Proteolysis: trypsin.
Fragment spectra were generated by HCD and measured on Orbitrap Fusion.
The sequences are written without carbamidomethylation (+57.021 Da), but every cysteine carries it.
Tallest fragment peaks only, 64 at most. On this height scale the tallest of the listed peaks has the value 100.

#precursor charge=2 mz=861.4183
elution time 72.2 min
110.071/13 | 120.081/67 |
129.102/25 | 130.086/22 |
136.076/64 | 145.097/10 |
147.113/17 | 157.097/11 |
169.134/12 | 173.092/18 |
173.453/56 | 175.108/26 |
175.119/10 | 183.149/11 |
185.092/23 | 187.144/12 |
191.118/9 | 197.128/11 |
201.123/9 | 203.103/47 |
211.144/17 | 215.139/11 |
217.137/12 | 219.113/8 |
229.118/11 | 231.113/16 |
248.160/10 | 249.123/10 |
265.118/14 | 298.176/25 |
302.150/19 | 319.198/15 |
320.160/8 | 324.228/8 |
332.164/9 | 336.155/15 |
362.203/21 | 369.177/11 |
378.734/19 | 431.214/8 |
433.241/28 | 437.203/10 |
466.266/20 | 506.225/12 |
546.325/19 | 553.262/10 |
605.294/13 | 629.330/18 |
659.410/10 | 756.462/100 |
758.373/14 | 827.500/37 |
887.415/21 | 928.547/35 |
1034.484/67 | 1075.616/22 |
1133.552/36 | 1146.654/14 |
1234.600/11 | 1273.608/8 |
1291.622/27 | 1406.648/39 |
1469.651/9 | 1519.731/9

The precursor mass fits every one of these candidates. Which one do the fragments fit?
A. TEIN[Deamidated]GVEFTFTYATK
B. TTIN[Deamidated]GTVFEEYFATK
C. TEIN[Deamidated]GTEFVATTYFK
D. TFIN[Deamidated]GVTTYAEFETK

Answer: B
Matching the b and y ions to the spectrum gives 3 for A, 15 for B, 1 for C and 5 for D.

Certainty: 99%
Interpreted peaks: 147.113 -> y1, 248.160 -> y2, 319.198 -> y3, 466.266 -> y4, 629.330 -> y5, 758.373 -> y6, 887.415 -> y7, 1034.484 -> y8, 1133.552 -> y9, 1234.600 -> y10, 1291.622 -> y11, 1406.648 -> y12, 1519.731 -> y13, 203.103 -> b2, 431.214 -> b4, 129.102 -> y1-H2O, 130.086 -> y1-NH3, 1273.608 -> y11-H2O, 185.092 -> b2-H2O, 298.176 -> b3-H2O, 175.108 -> a2, 145.097 -> int. AT-CO, 173.092 -> int. AT, 187.144 -> int. TI-CO, 191.118 -> int. FA-CO, 197.128 -> int. TI-H2O, 201.123 -> int. TV, 215.139 -> int. TI, 219.113 -> int. FA, 229.118 -> int. IN[Deamidated], 302.150 -> int. FAT-H2O, 320.160 -> int. FAT, 120.081 -> imm. F, 136.076 -> imm. Y